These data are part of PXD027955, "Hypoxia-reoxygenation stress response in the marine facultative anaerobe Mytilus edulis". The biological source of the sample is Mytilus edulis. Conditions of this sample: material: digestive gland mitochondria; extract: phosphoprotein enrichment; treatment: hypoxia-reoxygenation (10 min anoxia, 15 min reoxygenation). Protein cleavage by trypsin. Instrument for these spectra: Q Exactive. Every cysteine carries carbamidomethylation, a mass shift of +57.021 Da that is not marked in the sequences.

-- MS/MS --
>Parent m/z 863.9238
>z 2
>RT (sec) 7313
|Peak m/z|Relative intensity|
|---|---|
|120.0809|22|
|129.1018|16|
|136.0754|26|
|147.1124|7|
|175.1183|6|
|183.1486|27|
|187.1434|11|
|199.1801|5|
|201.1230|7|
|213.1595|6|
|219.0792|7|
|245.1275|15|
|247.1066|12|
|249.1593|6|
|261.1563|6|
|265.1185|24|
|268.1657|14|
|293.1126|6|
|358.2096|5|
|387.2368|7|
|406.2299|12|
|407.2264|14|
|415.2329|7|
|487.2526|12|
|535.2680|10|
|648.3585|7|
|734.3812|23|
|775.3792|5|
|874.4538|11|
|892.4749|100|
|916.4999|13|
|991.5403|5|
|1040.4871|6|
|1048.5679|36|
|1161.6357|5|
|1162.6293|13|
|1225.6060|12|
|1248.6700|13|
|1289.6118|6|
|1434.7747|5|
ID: EYADSLGVPFLETSAK
Reliability: probable
Modifications: none; Precursor error: -7.6 ppm; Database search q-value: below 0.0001; Protein match: RAB1A (MEDL_18719, A0A8S3RBN7); Species: Mytilus edulis; Order taken from the database: E1-Y2, A3-D4, P9-F10, T13-A15
Identified fragments: 120.0809 Imm-F; 129.1018 y1-H2O+; 136.0754 Imm-Y; 147.1124 y1+; 201.1230 y2-NH3+; 245.1275 int PF; 265.1185 a2+; 293.1126 b2+; 358.2096 int PFL; 406.2299 y4+; 487.2526 int PFLE; 535.2680 y5+; 648.3585 y6+; 874.4538 y8-H2O+; 892.4749 y8+; 991.5403 y9+; 1048.5679 y10+; 1161.6357 y11+; 1248.6700 y12+